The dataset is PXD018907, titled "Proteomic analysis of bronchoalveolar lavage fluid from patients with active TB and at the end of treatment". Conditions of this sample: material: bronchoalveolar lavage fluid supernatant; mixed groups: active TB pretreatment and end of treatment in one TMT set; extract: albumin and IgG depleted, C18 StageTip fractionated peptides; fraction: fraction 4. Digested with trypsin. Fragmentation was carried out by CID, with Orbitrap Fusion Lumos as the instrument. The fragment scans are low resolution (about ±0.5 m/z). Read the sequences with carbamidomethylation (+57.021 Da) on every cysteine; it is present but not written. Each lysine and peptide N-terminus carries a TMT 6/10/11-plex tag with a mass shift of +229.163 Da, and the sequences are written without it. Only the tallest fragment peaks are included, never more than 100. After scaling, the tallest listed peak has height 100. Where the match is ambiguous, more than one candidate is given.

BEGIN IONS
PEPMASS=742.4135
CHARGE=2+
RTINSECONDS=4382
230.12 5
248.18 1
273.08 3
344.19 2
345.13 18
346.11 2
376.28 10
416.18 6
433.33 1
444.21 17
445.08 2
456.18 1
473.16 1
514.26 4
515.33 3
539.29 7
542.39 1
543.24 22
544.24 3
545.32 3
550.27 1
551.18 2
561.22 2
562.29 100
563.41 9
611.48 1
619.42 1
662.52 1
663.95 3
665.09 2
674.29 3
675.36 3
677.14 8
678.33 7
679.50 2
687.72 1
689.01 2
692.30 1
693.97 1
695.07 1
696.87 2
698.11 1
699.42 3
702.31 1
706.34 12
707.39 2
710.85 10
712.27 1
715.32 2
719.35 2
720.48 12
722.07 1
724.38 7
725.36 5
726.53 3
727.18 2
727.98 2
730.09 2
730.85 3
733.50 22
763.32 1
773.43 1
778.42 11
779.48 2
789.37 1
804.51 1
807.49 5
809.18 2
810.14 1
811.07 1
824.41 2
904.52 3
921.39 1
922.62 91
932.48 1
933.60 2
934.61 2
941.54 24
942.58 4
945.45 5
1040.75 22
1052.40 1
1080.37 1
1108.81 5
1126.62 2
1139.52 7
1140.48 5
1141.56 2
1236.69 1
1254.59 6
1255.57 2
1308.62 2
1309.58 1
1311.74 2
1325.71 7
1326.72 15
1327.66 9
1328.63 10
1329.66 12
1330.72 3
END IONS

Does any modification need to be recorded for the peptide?
Nope.

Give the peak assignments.
345.13 -> b1 | 376.28 -> y1 | 416.18 -> a2 | 444.21 -> b2 | 445.08 -> b2 isotope | 543.24 -> b3 | 562.29 -> y2 | 563.41 -> y2 isotope | 677.14 -> y3 | 706.34 -> b4 | 707.39 -> b4 isotope | 733.50 -> parent-H2O^2+ | 778.42 -> y4 | 779.48 -> y4 isotope | 807.49 -> b5 | 904.52 -> b6-H2O | 922.62 -> b6 | 941.54 -> y5 | 942.58 -> y5 isotope | 1040.75 -> y6 | 1139.52 -> y7 | 1140.48 -> y7 isotope

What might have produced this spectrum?
DVVYTDWK
Certainty: 0.99
Not ruled out: none